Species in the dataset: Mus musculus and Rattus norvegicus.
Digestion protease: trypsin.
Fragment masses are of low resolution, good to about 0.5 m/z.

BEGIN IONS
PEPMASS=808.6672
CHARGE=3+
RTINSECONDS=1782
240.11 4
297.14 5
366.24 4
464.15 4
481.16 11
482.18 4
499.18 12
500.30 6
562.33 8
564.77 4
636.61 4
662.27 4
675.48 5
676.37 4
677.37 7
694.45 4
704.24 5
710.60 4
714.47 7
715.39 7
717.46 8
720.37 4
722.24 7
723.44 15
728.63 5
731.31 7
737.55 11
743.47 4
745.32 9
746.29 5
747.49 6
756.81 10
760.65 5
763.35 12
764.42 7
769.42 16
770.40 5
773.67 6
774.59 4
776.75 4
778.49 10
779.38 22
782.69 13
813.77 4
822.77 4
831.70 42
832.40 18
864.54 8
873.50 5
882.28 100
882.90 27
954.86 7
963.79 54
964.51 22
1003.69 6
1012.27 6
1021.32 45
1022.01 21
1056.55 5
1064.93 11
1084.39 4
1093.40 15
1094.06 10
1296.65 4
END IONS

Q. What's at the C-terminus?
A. Lysine, written K.

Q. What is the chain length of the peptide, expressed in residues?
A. 22 residues long.

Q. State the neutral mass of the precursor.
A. (m/z − 1.00728) × 3 = 2422.980 Da.

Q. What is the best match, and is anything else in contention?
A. [Gln->pyro-Glu]-QQGSDYTSTSEEEYGSHHSSPK [99%]

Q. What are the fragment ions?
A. [(779.38, "y7"), (564.77, "y10++"), (737.55, "y13++"), (831.70, "y15++"), (882.28, "y16++"), (963.79, "y17++"), (1021.32, "y18++"), (1064.93, "y19++"), (1093.40, "y20++"), (240.11, "b2"), (297.14, "b3"), (499.18, "b5"), (662.27, "b6"), (763.35, "b7"), (1296.65, "b12"), (481.16, "b5-H2O"), (745.32, "b7-H2O"), (832.40, "b8-H2O"), (764.42, "b7 iso1")]

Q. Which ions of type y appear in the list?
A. y7, y10, y13, y15, y16, y17, y18, y19 and y20.

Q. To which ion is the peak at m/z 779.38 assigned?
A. mz=779.38; ion=y7; description=the last 7 residues (SHHSSPK), charge 1+